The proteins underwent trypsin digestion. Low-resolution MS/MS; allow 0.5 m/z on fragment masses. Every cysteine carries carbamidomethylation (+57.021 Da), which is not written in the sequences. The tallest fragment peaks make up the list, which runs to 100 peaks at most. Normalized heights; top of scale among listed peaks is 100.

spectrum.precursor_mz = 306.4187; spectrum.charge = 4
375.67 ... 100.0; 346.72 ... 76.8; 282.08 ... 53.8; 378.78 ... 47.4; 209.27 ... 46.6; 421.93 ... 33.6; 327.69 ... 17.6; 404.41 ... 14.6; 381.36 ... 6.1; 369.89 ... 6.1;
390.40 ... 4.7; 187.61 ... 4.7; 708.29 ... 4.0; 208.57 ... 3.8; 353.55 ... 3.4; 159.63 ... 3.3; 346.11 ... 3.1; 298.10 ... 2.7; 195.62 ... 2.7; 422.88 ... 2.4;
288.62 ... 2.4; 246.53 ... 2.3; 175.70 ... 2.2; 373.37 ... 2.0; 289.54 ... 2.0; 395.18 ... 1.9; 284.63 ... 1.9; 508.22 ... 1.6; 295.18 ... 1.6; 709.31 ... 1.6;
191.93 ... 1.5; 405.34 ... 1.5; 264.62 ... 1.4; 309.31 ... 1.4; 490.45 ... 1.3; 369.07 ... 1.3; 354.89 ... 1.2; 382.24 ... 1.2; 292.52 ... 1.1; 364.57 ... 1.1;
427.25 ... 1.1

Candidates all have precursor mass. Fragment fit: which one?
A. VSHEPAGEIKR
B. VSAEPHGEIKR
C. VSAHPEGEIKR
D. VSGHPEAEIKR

It is D, VSGHPEAEIKR.

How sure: 99%
Matched peaks: y6++ at 373.37, y7++ +P at 421.93, y10+++ +SGH at 375.67, b4 at 381.36, b8++ at 404.41, b4 isotope at 382.24